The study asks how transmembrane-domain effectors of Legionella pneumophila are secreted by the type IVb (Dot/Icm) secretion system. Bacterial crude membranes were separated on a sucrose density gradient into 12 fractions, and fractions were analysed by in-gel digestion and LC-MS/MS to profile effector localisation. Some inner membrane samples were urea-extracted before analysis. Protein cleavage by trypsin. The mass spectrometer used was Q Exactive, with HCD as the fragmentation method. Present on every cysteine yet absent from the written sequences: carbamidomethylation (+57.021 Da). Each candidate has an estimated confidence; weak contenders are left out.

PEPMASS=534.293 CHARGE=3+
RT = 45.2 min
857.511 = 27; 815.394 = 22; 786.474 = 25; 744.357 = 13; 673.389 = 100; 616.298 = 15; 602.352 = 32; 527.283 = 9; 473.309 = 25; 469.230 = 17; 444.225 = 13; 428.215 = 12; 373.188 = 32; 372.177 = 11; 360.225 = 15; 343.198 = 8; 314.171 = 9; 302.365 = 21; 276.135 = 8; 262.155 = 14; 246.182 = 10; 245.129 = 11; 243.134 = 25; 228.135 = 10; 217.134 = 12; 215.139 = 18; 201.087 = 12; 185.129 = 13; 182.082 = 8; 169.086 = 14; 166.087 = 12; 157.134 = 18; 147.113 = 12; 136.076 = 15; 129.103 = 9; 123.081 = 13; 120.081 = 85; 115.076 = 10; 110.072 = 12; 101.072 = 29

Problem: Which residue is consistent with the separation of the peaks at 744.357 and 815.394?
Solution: Taking the difference yields 71.037, in agreement with alanine (A), residue mass 71.037.

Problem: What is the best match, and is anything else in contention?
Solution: IQ[Deamidated]EPFQAIAELNVK, 98%

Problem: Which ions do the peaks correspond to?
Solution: imm. Q at 101.072 | imm. F at 120.081 | y1-H2O at 129.103 | y1 at 147.113 | AI-CO internal at 157.134 | AI internal at 185.129 | AE internal at 201.087 | a2 at 215.139 | PF-CO internal at 217.134 | LN internal at 228.135 | b2 at 243.134 | PF internal at 245.129 | y2 at 246.182 | FQ internal at 276.135 | IAE internal at 314.171 | y3-NH3 at 343.198 | y3 at 360.225 | b3 at 372.177 | PFQ internal at 373.188 | AELN internal at 428.215 | PFQA internal at 444.225 | b4 at 469.230 | y4 at 473.309 | y5 at 602.352 | b5 at 616.298 | y6 at 673.389 | b6 at 744.357 | y7 at 786.474 | b7 at 815.394 | y8 at 857.511

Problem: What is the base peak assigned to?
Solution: m/z 673.389 corresponds to y6, i.e. the last 6 residues (AELNVK), charge 1+.

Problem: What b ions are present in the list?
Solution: b2, b3, b4, b5, b6 and b7.

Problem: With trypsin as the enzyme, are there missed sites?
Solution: Count: 0.